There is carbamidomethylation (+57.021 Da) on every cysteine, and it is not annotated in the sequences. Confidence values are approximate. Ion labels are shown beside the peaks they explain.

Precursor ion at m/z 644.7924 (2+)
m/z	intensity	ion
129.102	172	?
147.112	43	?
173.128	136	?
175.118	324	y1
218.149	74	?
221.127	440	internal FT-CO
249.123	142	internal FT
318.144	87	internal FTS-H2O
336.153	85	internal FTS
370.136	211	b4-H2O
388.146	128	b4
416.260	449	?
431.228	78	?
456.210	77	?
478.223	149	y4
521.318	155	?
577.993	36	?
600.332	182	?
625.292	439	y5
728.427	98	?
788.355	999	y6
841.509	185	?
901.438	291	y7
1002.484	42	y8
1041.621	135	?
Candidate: DGNTLYFTSDR 0.99
Mods: none | Chemical formula: C55H81N15O21 | Theoretical neutral mass: 1287.5731 Da | Precursor mass error: -2.2 ppm | Protein: Tol-Pal system protein TolB (tolB, P0A173) | Protein positions: 298-308 | Species: Pseudomonas putida | Observed mass: 1287.570 Da

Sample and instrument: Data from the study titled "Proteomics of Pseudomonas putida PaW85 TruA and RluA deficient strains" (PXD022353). Sample from Pseudomonas putida KT2440. Experimental condition: strain: PaW85 (KT2440 isogenic); material: whole cells; genotype: wild type; medium: M9 glucose + casamino acids; time: mid-log phase. The peptides result from digestion with trypsin. The measurements were made on LTQ Orbitrap XL.